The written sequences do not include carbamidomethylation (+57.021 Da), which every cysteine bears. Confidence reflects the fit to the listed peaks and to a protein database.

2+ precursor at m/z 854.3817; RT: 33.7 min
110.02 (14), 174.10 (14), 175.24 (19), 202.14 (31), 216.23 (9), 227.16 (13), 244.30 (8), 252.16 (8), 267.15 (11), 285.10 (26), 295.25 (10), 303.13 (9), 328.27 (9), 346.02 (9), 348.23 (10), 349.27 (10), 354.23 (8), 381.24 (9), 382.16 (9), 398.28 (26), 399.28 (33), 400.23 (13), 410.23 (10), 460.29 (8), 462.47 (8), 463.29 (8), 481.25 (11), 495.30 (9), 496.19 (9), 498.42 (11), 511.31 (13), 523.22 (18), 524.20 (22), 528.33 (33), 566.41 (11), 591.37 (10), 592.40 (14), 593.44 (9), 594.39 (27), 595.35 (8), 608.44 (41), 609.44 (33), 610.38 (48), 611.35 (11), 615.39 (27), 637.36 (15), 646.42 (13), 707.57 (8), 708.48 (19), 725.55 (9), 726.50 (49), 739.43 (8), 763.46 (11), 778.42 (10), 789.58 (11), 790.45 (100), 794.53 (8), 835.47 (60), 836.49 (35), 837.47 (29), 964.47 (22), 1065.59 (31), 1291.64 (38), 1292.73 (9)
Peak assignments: 175.24 -> y1 +R; 528.33 -> y4 +PQQ; 615.39 -> y5 +S; 778.42 -> y6 +Y; 835.47 -> y7 +G; 964.47 -> y8 +E; 1065.59 -> y9 +T; 1291.64 -> y11 +PE; 646.42 -> y11(2+); 202.14 -> b2 +NS; 511.31 -> y4-NH3; 285.10 -> b3-H2O; 399.28 -> b4-H2O; 496.19 -> b5-H2O; 174.10 -> a2; 303.13 -> b3 or y2; 836.49 -> y7 M+1; 1292.73 -> y11 M+1
Assignment: NSTNPETEGYSPQQR
Estimated confidence: firm, 99%
PTMs: none; Mass error: -0.4 ppm; Share of listed intensity explained: 36%; Protein: Uncharacterized protein (SPN3US_0242, G5DEY5); Species: Salmonella phage; Stretches of unproven order: N1-S2, T3-N4, P5-E6, P12-Q14

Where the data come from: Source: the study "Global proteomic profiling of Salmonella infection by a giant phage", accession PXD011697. organism=Salmonella phage SPN3US. Sample conditions: material: cells; medium: M9CA medium with glucose. Proteolysis was carried out with trypsin. Instrument of acquisition: Orbitrap Fusion Lumos. MS2 resolution: low (0.5 m/z tolerance).